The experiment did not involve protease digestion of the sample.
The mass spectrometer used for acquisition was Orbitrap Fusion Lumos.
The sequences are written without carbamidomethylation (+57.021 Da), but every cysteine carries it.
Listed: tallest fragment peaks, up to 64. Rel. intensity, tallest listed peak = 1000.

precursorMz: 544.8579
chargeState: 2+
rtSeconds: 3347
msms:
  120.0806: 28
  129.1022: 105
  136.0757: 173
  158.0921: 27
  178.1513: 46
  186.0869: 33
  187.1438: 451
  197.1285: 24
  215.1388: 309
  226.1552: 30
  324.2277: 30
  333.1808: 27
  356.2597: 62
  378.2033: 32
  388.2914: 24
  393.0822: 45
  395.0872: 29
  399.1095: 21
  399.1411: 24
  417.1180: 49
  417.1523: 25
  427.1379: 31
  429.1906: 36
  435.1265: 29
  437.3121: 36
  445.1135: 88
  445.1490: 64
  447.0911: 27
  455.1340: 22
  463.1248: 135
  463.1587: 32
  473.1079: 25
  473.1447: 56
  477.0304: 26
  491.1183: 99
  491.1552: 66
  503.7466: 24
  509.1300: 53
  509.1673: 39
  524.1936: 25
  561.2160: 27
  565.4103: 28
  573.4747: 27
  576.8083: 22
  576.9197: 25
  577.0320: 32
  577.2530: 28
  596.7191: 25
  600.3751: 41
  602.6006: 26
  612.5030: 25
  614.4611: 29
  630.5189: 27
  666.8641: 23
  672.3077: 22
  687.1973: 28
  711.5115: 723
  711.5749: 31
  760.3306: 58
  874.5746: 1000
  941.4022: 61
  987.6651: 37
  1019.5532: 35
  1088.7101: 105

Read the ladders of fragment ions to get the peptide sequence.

Neutral precursor mass: 1087.701 Da, from m/z 544.8579 at charge 2+.

y ladder as read from the C-terminus, with water plus a proton (19.018) as the base:
y ion 388.2914: +369.2736 = unidentified residues
y ion 614.4611: +226.1697 = maybe L/I + L/I
y ion 711.5115: +97.0504 = P
y ion 874.5746: +163.0631 = Y
y ion 987.6651: +113.0905 = L/I
MH+ minus the last y ion: 101.04 = T

b ladder (N-terminus first), start = proton (1.007):
b2 215.1388: +214.1315 = possibly L/I + T (order not shown)
b3 378.2033: +163.0645 = Y

Partial sequence: TLYP<226.1697><369.2736>. I and L are not distinguished.

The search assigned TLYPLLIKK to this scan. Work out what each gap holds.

Gap 226.1697 -> LL (226.168)
Gap 369.2736 -> IKK (369.274)
Calculated mass 1087.701 Da; observed 1087.701 Da.

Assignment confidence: confident, 99%
Explained peaks:
129.1022: y1-H2O
136.0757: Y immonium
187.1438: a2
197.1285: b2-H2O
215.1388: b2
324.2277: int. PLL
356.2597: y6^2
378.2033: b3
388.2914: y3
437.3121: int. PLLI
565.4103: int. PLLIK
614.4611: y5
711.5115: y6
874.5746: y7
987.6651: y8
1088.7101: precursor